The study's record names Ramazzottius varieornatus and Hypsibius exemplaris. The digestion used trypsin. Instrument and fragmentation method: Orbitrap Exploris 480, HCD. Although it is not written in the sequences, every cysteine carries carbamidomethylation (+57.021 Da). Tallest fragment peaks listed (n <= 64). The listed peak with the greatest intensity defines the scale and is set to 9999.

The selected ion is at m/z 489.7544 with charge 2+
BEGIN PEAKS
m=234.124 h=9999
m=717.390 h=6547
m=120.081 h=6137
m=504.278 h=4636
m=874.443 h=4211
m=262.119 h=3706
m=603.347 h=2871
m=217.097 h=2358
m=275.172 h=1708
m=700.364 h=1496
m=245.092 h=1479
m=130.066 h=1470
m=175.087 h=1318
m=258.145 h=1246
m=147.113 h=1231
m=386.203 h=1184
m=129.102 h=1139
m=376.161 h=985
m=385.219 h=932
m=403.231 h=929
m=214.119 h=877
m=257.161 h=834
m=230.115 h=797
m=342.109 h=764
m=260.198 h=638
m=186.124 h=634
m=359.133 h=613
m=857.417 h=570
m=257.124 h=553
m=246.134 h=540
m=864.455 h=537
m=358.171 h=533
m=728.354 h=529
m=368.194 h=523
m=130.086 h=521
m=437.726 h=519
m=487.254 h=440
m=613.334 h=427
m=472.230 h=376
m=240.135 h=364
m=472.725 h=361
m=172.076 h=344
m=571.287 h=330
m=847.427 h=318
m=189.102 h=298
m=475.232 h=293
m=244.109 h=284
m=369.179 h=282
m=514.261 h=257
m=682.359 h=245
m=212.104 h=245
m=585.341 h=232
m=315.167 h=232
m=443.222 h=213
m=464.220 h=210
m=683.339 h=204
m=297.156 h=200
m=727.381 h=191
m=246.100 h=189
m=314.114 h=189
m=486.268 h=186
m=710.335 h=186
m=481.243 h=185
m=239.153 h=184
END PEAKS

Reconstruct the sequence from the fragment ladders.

Precursor m/z = 489.7544, charge = 2+, neutral mass = 977.494 Da.

We read the y series from the C-terminus, starting from water plus a proton (19.018):
y1 147.113: +128.095 = K
y2 275.172: +128.059 = Q
y3 403.231: +128.059 = Q
y4 504.278: +101.047 = T
y5 603.347: +99.069 = V
y6 717.390: +114.043 = N
y7 864.455: +147.065 = F
Delta (MH+ - last y): 114.05 = N

The b ions, taken from the N-terminus, build up from a proton (1.007):
b2 262.119: +261.112 = possibly F + N
b3 376.161: +114.042 = N
b4 475.232: +99.071 = V

It matches NFNVTQQK, which is 977.493 Da by calculation.

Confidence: very high
Peak annotations: y1 = 147.11 | y2 = 275.17 | y3 = 403.23 | y4 = 504.28 | y5 = 603.35 | y6 = 717.39 | y7 = 864.46 | b2 = 262.12 | b3 = 376.16 | b4 = 475.23 | y1-H2O = 129.10 | y1-NH3 = 130.09 | y2-H2O = 257.16 | y2-NH3 = 258.15 | y3-H2O = 385.22 | y3-NH3 = 386.20 | y4-H2O = 486.27 | y4-NH3 = 487.25 | y5-H2O = 585.34 | y6-NH3 = 700.36 | y7-NH3 = 847.43 | b2-H2O = 244.11 | b2-NH3 = 245.09 | b3-NH3 = 359.13 | a2 = 234.12 | p-NH3(2+) = 481.24 | internal-NV-CO = 186.12 | internal-TQ-H2O = 212.10 | internal-NV = 214.12 | internal-TQ = 230.12 | internal-QQ = 257.12 | internal-NVT-H2O = 297.16 | internal-NVT = 315.17 | internal-TQQ = 358.17 | internal-NVTQ = 443.22 | immonium F = 120.08